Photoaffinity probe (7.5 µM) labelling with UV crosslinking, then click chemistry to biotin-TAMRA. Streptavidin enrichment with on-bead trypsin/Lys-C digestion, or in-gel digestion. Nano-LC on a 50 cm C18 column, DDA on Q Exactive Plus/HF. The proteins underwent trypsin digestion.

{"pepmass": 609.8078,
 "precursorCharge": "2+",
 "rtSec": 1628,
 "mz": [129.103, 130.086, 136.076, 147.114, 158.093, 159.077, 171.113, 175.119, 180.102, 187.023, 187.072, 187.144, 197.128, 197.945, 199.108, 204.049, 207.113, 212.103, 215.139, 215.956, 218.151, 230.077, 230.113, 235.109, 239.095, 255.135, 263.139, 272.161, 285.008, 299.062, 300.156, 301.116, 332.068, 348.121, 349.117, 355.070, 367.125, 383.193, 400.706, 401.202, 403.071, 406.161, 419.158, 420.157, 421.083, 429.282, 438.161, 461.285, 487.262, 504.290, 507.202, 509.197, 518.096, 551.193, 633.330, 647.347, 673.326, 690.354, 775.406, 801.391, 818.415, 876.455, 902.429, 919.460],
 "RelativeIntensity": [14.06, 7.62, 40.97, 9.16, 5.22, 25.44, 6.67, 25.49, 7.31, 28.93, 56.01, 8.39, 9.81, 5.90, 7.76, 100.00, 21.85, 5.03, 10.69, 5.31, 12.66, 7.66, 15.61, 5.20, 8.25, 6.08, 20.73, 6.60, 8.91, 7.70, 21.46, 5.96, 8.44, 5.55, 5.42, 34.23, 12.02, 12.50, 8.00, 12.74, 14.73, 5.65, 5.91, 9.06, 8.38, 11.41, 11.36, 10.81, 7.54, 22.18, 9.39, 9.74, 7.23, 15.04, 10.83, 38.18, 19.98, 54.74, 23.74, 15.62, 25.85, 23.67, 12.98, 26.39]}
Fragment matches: y1+ (175.119) | y4+ (504.290) | y5+ (633.330) | y6+ (690.354) | y7+ (818.415) | y8+ (919.460) | b2+ (187.072) | b3+ (300.156) | b4+ (401.202) | y1-NH3+ (158.093) | y4-NH3+ (487.262) | y6-NH3+ (673.326) | y7-NH3+ (801.391) | y7-H2O++ (400.706) | y8-NH3+ (902.429) | b4-H2O+ (383.193) | a2+ (159.077) | a3+ (272.161)
Candidates:
- DALTQGEGTK[Carbamyl]R: highly likely
Elemental formula: C48H83N17O20; Precursor error: +0.8 ppm; Backbone bonds with an ion: 7 of 10; Protein: Choline/carnitine acyltransferase domain-containing protein (PTSG_03270, F2U4P9); Observed mass: 1217.601 Da; Order not fixed by the main ion series: D1-A2, G8-K10